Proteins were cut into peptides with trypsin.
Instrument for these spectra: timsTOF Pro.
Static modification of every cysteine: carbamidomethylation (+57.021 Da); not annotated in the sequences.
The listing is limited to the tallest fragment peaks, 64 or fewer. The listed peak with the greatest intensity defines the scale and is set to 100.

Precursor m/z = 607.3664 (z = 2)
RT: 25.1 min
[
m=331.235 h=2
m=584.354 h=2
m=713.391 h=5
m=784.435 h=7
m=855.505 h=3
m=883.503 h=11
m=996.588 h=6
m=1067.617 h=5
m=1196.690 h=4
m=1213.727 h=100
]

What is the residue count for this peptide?
It has 11 residues.

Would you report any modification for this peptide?
No reportable modification.

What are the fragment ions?
331.235 (y3), 584.354 (b5), 713.391 (b6), 784.435 (b7), 883.503 (b8), 996.588 (b9), 1067.617 (b10), 855.505 (a8), 1213.727 (parent)

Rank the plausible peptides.
RTVLNEAVLAK
ID confidence: 0.99
Other contenders: n/a

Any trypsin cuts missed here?
It contains 1, located after R1.